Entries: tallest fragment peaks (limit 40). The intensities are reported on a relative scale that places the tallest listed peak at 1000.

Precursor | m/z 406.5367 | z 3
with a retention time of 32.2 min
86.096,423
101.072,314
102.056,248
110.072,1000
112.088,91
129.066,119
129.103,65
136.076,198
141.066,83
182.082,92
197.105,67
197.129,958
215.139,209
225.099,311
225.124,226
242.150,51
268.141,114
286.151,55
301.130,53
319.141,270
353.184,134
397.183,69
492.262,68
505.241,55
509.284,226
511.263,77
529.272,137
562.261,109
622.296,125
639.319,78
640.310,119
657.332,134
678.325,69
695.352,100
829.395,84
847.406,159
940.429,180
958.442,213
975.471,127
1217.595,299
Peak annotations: y1 at 182.082; y2 at 319.141; y4 at 505.241; y5 at 562.261; y7 at 847.406; y8 at 975.471; y2-H2O at 301.130; y7-H2O at 829.395; y8-NH3 at 958.442; b2-H2O at 225.124; b3-H2O at 353.184; b4-H2O at 509.284; b5-NH3 at 639.319; b6-H2O at 695.352; a1 at 102.056; a2 at 215.139; prec at 1217.595; internal-SH-CO at 197.105; internal-SH at 225.099; internal-LQ at 242.150; internal-RE-H2O at 268.141; internal-RE at 286.151; imm. L/I at 86.096; imm. Q at 101.072; imm. H at 110.072; imm. R-NH3 at 112.088; imm. Y at 136.076
Match: ELQREGVSHY - confident, 99%
Calculated monoisotopic mass: 1216.5836 Da
Precursor error: +3.8 ppm
Backbone bonds with an ion: 6 of 9
Source protein: GPI-anchor transamidase component PIGT (PIGT, Q969N2)
Position in protein: 57-66
Neutral mass: 1216.588 Da
Order not fixed by the main ion series: E1-L2, R4-E5, V7-S8

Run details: Sampled organism(s): Homo sapiens. Sample conditions: extract: MHC class I immunoprecipitated peptides. Proteolytic digestion was not part of the sample preparation. Source instrument: orbitrap.